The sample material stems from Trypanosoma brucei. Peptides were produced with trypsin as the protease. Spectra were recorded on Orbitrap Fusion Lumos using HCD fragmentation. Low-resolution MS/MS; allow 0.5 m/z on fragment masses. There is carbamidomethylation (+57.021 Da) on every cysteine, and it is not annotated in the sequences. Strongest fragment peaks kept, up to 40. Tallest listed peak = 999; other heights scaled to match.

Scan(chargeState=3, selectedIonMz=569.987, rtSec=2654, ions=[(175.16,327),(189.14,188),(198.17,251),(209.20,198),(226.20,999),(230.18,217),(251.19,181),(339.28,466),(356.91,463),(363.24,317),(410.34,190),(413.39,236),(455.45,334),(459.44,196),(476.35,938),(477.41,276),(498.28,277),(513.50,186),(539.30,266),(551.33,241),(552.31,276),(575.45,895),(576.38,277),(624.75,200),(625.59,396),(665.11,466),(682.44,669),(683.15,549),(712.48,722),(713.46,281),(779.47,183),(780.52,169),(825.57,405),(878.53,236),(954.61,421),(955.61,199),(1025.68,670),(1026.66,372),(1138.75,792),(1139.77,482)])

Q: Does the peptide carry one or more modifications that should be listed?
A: The answer is no.

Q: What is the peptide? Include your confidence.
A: DTKPQLAELHVLSTR
Reliability: 0.99
Other contenders: none close

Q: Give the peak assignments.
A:
175.16,y1
363.24,y3
476.35,y4
575.45,y5
712.48,y6
356.91,y6 2+
825.57,y7
413.39,y7 2+
954.61,y8
1025.68,y9
513.50,y9 2+
1138.75,y10
682.44,y12 2+
455.45,y12 3+
498.28,y13 3+
552.31,b5-H2O
189.14,a2
477.41,y4 13C
576.38,y5 13C
713.46,y6 13C
955.61,y8 13C
1026.66,y9 13C
1139.77,y10 13C

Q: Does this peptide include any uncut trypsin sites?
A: No missed sites.

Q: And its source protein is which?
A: NADH dehydrogenase (Tb10.6k15.0960, Q38A31), residues 28 to 42.

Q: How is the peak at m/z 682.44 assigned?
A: At m/z 682.44 the ion is y12 2+, which denotes the last 12 residues (PQLAELHVLSTR), charge 2+.